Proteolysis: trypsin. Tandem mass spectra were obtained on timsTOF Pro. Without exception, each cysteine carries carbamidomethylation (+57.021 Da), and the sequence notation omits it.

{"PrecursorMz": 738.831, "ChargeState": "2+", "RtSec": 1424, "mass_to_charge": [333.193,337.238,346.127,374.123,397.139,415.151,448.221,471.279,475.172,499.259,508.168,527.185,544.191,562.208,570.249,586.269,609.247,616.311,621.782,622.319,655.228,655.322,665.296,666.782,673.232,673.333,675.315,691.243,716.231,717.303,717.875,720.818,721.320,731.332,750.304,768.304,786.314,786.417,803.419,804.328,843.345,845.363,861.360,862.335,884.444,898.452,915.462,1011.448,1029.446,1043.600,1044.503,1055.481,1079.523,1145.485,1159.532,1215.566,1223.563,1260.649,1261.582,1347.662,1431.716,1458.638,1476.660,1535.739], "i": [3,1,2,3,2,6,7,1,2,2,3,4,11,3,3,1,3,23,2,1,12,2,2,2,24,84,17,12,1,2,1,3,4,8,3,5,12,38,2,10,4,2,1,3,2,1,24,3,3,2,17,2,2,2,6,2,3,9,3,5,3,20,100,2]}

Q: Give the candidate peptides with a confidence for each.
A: {"ESTDEELGPADWK": "very strong"}

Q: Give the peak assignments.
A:
y2	333.193
internal TDE	346.127
internal DEE	374.123
b4-H2O	415.151
y3	448.221
internal TDEE	475.172
b5-H2O	544.191
y5	616.311
y11-H2O++	621.782
y6-H2O	655.322
b6-H2O	673.232
y6	673.333
b6	691.243
b7-H2O	786.314
y7	786.417
b7	804.328
b8-H2O	843.345
y8	915.462
b10	1029.446
y9	1044.503
y10	1159.532
parent	1476.660

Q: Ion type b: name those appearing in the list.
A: b6, b7 and b10.

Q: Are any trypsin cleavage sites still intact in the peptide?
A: There are none.